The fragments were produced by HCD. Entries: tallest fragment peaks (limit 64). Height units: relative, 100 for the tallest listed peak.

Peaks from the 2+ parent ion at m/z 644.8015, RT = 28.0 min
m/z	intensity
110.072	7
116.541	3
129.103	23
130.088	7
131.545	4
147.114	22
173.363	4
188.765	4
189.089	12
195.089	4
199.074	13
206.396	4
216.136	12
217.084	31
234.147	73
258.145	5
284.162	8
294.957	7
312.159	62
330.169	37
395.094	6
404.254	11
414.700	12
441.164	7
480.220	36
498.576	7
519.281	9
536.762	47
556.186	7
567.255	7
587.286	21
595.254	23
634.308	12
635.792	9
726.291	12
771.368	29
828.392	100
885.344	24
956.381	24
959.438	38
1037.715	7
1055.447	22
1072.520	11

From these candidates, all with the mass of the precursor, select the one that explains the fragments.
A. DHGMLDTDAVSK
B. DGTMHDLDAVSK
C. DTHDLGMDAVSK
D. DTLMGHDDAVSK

D, DTLMGHDDAVSK. The number of matched b and y ions is 8 for A, 8 for B, 11 for C and 18 for D.

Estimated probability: 99%
Labelled peaks: 828.392 is y8+, 234.147 is y2+, 312.159 is b3-H2O+, 536.762 is y10++, 959.438 is y9+, 330.169 is b3+, 480.220 is y9++, 217.084 is b2+, 771.368 is y7+, 956.381 is b9+, 885.344 is b8+, 129.103 is y1-H2O+, 147.114 is y1+, 1055.447 is b10+, 587.286 is y11++, 199.074 is b2-H2O+, 414.700 is y8++, 634.308 is y6+, 189.089 is a2+, 216.136 is y2-H2O+, 1072.520 is y10+, 404.254 is y4+, 635.792 is prec-H2O++, 519.281 is y5+, 110.072 is imm H, 130.088 is y1-NH3+, 258.145 is int. AVS, 195.089 is int. GH